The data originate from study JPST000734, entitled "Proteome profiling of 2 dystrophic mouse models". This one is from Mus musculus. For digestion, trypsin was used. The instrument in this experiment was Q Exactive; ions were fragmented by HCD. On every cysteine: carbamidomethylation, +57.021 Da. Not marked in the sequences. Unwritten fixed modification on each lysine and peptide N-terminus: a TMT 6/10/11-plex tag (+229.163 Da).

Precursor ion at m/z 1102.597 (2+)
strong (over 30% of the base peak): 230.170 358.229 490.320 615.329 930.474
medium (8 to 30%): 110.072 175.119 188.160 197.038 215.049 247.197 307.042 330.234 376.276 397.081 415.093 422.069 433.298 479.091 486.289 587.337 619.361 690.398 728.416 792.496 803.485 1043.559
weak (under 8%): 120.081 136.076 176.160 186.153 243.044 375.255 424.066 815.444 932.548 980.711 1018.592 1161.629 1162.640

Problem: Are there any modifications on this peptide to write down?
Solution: No.

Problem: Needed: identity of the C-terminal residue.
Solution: K = lysine.

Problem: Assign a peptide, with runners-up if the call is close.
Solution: QQEISDLTEQIAEGGK
Estimated confidence: very strong
Other possibilities: none in contention

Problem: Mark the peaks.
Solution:
| m/z | ion |
|---|---|
| 230.170 | tag ion |
| 490.320 | y3 |
| 615.329 | b3 |
| 930.474 | b6 |
| 358.229 | b1 |
| 376.276 | y1 |
| 690.398 | y5 |
| 587.337 | a3 |
| 486.289 | b2 |
| 619.361 | y4 |
| 330.234 | a1 |
| 433.298 | y2 |
| 728.416 | b4 |
| 803.485 | y6 |
| 1043.559 | b7 |
| 1161.629 | y9 |
| 815.444 | b5 |